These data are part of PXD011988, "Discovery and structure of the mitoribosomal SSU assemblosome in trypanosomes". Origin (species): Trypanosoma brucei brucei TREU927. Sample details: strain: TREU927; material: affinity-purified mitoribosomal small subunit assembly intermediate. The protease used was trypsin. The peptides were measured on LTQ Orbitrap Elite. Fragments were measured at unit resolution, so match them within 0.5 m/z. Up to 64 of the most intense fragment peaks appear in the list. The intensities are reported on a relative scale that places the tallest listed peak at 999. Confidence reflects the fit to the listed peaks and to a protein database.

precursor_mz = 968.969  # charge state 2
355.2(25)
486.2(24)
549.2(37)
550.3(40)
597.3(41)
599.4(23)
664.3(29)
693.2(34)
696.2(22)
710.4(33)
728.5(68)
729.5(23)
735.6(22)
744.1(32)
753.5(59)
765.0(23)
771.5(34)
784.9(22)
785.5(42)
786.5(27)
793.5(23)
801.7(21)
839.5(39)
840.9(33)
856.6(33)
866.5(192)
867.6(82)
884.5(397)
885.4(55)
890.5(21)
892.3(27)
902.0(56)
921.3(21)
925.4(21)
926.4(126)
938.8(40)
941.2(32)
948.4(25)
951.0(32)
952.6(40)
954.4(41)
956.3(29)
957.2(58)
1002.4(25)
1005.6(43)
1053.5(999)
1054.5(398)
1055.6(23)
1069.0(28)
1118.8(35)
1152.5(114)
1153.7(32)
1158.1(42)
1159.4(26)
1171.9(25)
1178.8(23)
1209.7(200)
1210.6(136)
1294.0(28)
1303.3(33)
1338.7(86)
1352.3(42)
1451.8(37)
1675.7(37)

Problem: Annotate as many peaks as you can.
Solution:
b5	486.2
y5	549.2
b6	599.4
y6	664.3
b7-H2O	710.4
b7	728.5
b7 iso1	729.5
b8	785.5
b8 iso1	786.5
y7	793.5
a9	856.6
b9-H2O	866.5
b9-H2O iso1	867.6
b9	884.5
b9 iso1	885.4
y8	956.3
y9	1053.5
y9 iso1	1054.5
y10	1152.5
y11	1209.7
y11 iso1	1210.6
y12	1338.7
y13	1451.8
b16	1675.7

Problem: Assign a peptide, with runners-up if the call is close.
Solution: GLSEVLEGVPYEDMGVSR, confident, 99%